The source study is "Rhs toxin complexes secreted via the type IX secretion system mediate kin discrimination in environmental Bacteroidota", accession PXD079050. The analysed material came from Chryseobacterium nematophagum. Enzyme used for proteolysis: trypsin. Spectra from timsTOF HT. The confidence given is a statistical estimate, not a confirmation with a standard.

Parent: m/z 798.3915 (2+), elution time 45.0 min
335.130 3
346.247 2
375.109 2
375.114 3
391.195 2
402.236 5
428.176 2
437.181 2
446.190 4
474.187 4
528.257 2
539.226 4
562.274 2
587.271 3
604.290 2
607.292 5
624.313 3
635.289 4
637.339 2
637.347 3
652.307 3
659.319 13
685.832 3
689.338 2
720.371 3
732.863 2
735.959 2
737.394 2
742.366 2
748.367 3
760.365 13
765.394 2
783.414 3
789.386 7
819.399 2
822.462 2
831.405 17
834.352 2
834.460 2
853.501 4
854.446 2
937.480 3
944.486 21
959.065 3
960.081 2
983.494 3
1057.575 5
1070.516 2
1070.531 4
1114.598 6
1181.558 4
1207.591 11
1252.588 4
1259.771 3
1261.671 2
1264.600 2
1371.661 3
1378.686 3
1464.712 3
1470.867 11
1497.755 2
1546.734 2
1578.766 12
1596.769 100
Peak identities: b3 (335.130) | y4 (402.236) | b5 (539.226) | y5 (562.274) | a6 (624.313) | b6-NH3 (635.289) | b6 (652.307) | y6 (659.319) | y7-H2O (742.366) | b7-NH3 (748.367) | y7 (760.365) | b7 (765.394) | parent-H2O 2+ (789.386) | b8-NH3 (819.399) | y8 (831.405) | b9 (937.480) | y9 (944.486) | y10 (1057.575) | y11 (1114.598) | y12 (1261.671)
Peptide matches:
  GYNFGILATPC[Carbamidomethyl]PGTK (90%)
Error: -8.1 ppm; Bond coverage: 9 of 14; Protein: TonB C-terminal domain-containing protein (D1632_05795, A0A3M7L9B7); Location: 120-134; Taxon: Chryseobacterium nematophagum; Observed mass: 1594.768 Da; Order not shown by the fragments: G1-N3, P12-K15
Looks chimeric with: SDDGVLVAYPNPAKDYLIIKAK/3 at m/z 797.44, with y3 (346.247) | b4 (375.114) | b5 (474.187) | b6 (587.271) | y11 (1259.771) | y13 (1470.867)